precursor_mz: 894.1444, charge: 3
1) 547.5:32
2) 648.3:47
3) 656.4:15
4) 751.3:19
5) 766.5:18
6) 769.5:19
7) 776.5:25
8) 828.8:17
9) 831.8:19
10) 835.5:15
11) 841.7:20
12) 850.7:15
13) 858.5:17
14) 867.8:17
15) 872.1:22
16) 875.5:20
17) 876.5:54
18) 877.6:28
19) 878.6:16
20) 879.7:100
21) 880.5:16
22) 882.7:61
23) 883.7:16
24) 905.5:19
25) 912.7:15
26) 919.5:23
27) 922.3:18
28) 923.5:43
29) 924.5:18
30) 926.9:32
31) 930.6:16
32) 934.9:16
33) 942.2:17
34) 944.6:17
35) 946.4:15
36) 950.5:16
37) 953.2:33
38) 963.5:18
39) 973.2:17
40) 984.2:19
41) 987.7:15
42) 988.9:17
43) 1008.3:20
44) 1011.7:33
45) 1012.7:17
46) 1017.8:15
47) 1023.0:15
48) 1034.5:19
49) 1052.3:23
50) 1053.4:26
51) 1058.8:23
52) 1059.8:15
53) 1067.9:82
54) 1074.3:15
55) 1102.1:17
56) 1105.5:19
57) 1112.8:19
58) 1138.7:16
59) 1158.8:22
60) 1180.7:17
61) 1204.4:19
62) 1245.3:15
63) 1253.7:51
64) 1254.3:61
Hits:
1. (tmt)-LISLLLETC(cam)DLQEFQTC(cam)LVR | near certain
Elemental formula: C115[13C]4H199N28[15N]O36S2
Theoretical neutral mass: 2679.4179 Da
Precursor mass error: -2.4 ppm
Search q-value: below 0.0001
Source protein: Zinc phosphodiesterase ELAC protein 2 (Elac2, Q8CGS5)
Organism: Rattus norvegicus
Identified fragments:
547.5,y4
648.3,y5
776.5,y6
923.5,y7
1180.7,y9
835.5,y13++
656.4,b4
769.5,b5
882.7,b6
1011.7,b7
1112.8,b8
751.3,b11++
879.7,b13++
953.2,b14++
1067.9,b16++
1204.4,b18++
1253.7,b19++
905.5,y7-H2O
1034.5,y8-H2O
883.7,b6 isotope
924.5,y7 isotope
1012.7,b7 isotope

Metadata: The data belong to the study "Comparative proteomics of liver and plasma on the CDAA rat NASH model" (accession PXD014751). The biological source of the sample is Rattus norvegicus. Sample conditions: strain: Han Wistar (RjHan:WI); time: 12 weeks on diet; diet: CDAA and CSAA animals mixed in one TMT plex. For digestion, trypsin was used. Run on Orbitrap Fusion Lumos, fragmented with CID. Fragment tolerance: 0.5 m/z.